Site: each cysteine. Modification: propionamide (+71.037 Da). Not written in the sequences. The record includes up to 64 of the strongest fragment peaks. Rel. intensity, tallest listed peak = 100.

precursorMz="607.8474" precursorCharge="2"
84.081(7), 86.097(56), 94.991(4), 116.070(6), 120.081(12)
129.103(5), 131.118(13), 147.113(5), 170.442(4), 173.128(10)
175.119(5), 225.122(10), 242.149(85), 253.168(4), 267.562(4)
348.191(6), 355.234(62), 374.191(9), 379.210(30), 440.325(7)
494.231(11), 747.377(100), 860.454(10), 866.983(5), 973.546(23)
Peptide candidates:
  LQLIPGVN(deam)GFR - 0.99
Modifications: deamidation on N8
Chemical formula: C56H91N15O15
Mass error: -1.4 ppm
Backbone bonds with an ion: 6 of 10
Protein's organism: Bos taurus
Measured neutral mass: 1213.680 Da
Order taken from the database: L1-Q2, P5-V7, G9-F10
Fragment matches:
ion	m/z
y7+	747.377
b2+	242.149
b3+	355.234
imm. L/I	86.097
y3+	379.210
y9+	973.546
imm. F	120.081
y4+	494.231
y8+	860.454
b2-NH3+	225.122
y7++	374.191
y1+	175.119

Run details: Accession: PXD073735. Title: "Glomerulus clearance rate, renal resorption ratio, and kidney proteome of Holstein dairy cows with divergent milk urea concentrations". The sample material stems from Bos taurus. Proteolytic enzyme: trypsin. For these measurements the instrument was Q Exactive HF.